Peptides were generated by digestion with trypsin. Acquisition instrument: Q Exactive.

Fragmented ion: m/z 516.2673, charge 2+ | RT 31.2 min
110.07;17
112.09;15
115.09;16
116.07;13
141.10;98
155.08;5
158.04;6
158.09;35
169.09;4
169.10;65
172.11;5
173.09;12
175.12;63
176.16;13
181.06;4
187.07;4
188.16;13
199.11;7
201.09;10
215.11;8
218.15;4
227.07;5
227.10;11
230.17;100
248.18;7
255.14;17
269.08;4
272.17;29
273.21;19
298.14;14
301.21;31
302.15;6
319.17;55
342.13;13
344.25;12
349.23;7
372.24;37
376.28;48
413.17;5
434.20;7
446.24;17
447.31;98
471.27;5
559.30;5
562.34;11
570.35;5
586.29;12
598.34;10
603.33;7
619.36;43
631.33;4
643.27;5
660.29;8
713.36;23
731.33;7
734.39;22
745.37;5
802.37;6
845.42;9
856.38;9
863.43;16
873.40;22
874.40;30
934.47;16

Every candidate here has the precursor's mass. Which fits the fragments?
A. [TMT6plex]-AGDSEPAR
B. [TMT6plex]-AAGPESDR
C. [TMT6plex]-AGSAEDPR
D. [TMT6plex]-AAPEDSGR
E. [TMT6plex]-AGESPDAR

[TMT6plex]-AAPEDSGR, listed as D. Number of matched b and y ions: 3 for A, 6 for B, 4 for C, 9 for D and 3 for E.

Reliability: probable
Peak annotations: 175.12 (y(1) +R) | 319.17 (y(3) +SG) | 434.20 (y(4) +D) | 660.29 (y(6) +PE) | 731.33 (y(7) +A) | 301.21 (b(1) +[TMT6plex]-A) | 372.24 (b(2) +A) | 598.34 (b(4) +PE) | 713.36 (b(5) +D) | 158.09 (y(1)-NH3) | 215.11 (y(2)-NH3) | 302.15 (y(3)-NH3) | 643.27 (y(6)-NH3) | 273.21 (a(1)) | 344.25 (a(2)) | 570.35 (a(4)) | 298.14 (int. APE) | 342.13 (int. PED) | 413.17 (int. APED) | 112.09 (Imm-R-NH3) | 230.17 (tag ion)